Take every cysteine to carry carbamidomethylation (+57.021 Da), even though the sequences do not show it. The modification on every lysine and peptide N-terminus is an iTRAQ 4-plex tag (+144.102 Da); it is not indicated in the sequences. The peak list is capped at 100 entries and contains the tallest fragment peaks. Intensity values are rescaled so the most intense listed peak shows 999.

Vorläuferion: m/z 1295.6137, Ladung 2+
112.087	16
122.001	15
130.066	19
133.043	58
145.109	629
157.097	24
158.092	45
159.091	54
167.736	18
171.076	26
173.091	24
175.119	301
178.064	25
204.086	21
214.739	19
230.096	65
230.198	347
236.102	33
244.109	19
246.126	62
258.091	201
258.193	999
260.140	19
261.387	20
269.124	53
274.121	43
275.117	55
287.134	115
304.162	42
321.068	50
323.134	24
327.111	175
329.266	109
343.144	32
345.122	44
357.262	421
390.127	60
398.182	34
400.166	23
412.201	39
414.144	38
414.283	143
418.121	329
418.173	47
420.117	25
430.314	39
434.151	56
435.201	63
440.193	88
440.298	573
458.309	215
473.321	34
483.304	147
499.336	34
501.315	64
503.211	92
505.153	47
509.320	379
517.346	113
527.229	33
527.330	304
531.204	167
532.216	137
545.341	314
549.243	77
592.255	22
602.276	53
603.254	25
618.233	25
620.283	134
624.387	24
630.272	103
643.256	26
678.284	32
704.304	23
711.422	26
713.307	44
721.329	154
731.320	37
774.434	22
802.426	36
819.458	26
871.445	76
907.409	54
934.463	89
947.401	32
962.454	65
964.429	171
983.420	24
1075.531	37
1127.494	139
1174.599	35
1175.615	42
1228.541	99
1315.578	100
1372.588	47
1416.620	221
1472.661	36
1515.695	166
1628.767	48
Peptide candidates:
1) LVTSPCCIVTSTYGWTANMER - 99%
Modifications: only the fixed ones
Formula: C108[13C]3H176N29[15N]O35S3
Monoisotopic mass: 2589.2148 Da
Error: -0.7 ppm
Explained intensity: 80%
Bonds covered: 19 of 20
Source protein: Heat shock protein HSP 90-alpha (Hsp90aa1, P07901)
Protein positions: 593-613
Species: Mus musculus
Measured neutral mass: 2589.213 Da
Residues whose order the peaks leave open: P5-C6
Marked peaks:
Imm-R-NH3	112.087
Imm-C(cam)	133.043
tag ion	145.109
y1-NH3+	158.092
Imm-W	159.091
internal TA	173.091
y1+	175.119
internal PC-CO	230.096
a1+	230.198
internal GW	244.109
internal CI-CO	246.126
internal PC	258.091
b1+	258.193
internal CI	274.121
y2-NH3+	287.134
y2+	304.162
internal CC	321.068
internal SPC-H2O	327.111
a2+	329.266
internal SPC	345.122
b2+	357.262
internal PCC	418.121
y3-NH3+	418.173
a3+	430.314
internal CCI	434.151
y3+	435.201
b3-H2O+	440.298
b3+	458.309
internal SPCC	505.153
a4+	517.346
b4-H2O+	527.330
internal PCCI	531.204
y4-NH3+	532.216
b4+	545.341
y4+	549.243
y5-H2O+	602.276
y5-NH3+	603.254
y5+	620.283
b5-H2O+	624.387
internal PCCIV	630.272
y6-NH3+	704.304
y6+	721.329
internal PCCIVT	731.320
a6+	774.434
b6+	802.426
y7+	907.409
a7+	934.463
y8-NH3+	947.401
b7+	962.454
y8+	964.429
b8+	1075.531
y9+	1127.494
b9+	1174.599
y10+	1228.541
y11+	1315.578
y12+	1416.620
y13+	1515.695
y14+	1628.767

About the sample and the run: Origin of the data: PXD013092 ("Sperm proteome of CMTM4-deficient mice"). The sample is from Mus musculus. Sample conditions: material: sperm; itraq mix: Cmtm4 knockout and wild type. Protease for the digest: trypsin. The measurements were made on Q Exactive.